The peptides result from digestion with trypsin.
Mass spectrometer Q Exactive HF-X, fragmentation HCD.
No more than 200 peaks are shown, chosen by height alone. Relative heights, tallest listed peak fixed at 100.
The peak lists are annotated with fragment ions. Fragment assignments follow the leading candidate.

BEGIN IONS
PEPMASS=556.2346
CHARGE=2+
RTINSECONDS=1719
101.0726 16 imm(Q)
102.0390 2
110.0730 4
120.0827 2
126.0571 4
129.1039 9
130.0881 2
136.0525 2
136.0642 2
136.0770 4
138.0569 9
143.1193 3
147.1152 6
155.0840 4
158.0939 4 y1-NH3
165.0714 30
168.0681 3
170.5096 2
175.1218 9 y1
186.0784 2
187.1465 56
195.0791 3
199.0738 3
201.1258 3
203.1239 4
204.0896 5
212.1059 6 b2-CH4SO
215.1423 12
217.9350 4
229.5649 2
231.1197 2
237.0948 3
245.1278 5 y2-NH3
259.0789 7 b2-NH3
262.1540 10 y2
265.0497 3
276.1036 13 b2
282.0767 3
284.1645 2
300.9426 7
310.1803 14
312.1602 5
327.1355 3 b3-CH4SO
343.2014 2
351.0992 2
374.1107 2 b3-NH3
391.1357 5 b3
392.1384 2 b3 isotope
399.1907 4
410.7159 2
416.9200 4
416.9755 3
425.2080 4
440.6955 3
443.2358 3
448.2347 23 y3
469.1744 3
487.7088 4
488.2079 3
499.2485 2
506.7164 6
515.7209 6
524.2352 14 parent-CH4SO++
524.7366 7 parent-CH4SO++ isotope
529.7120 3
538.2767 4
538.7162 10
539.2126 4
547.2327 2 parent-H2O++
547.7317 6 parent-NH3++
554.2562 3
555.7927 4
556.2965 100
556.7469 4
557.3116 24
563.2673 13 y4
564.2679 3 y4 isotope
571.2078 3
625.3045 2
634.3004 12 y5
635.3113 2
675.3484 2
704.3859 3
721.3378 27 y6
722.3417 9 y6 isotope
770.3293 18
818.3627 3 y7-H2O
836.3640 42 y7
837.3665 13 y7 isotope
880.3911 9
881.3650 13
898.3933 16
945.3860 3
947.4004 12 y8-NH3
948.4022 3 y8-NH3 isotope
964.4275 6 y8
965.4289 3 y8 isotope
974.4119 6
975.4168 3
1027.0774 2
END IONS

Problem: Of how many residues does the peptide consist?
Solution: A total of 9 residues.

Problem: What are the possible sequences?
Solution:
- M[+15.9949]QDSADWSR [0.99]
Probably co-isolated: TLQSEEDYK/2 at m/z 556.77, with 147.1152 (y1); 215.1423 (b2); 310.1803 (y2); 343.2014 (b3); 425.2080 (y3); 554.2562 (y4); 770.3293 (y6); 898.3933 (y7)